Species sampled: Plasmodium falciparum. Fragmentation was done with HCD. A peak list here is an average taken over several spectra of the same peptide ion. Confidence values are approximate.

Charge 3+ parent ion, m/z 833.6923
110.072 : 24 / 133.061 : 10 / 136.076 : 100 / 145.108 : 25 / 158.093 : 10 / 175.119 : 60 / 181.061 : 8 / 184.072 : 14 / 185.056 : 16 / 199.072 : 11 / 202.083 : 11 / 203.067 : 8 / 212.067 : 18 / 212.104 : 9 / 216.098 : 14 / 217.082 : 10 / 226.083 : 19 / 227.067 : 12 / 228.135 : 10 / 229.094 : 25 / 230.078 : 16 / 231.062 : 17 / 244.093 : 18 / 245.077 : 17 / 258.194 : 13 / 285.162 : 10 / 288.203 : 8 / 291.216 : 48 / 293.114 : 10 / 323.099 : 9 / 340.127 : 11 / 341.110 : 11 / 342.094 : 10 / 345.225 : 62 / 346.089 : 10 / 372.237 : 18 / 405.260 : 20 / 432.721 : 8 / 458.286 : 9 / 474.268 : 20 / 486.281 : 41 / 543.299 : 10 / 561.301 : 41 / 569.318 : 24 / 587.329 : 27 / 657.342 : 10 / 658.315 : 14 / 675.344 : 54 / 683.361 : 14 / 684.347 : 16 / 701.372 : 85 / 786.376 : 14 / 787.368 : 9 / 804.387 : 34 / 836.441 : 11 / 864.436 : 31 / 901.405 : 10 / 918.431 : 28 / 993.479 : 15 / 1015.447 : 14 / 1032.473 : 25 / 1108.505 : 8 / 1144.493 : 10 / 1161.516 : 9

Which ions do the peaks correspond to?
y1 +R at 175.119, y2 +I at 288.203, y3 +G at 345.225, y4 +E at 474.268, y5 +S at 561.301, y6 +N at 675.344, y7 +E at 804.387, y8 +N at 918.431, y9 +N at 1032.473, y10 +E at 1161.516, b1 +[+144.1021]-L at 258.194, b2 +N at 372.237, b3 +N at 486.281, b4 +T at 587.329, b5 +N at 701.372, b6 +Y at 864.436, b7 +E at 993.479, b8 +D at 1108.505, y1-17 at 158.093, y6-17 at 658.315, y7-18 at 786.376, y8-17 at 901.405, y9-17 at 1015.447, y10-17 at 1144.493, b4-18 at 569.318, b5-18 at 683.361, b5-17 at 684.347, a3 at 458.286, a6 at 836.441, internal-NS-18 at 184.072, internal-SE-18 at 199.072, internal-NS at 202.083, internal-DD-28 at 203.067, internal-NT at 216.098, internal-SE at 217.082, internal-EN-18 at 226.083, internal-ED-18 at 227.067, internal-NN at 229.094, internal-DD at 231.062, internal-EN at 244.093, internal-ED at 245.077, internal-YE at 293.114, internal-DDD at 346.089, imm. Y at 136.076, cleaved tag at 145.108, y7-18 13C at 787.368

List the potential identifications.
[+144.1021]-LNNTNYEDDDENNENSEGIR (0.99)

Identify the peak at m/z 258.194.
The peak at m/z 258.194 is the ion b1, which here means the first residue (L), charge 1+.

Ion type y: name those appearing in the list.
y1, y2, y3, y4, y5, y6, y7, y8, y9 and y10.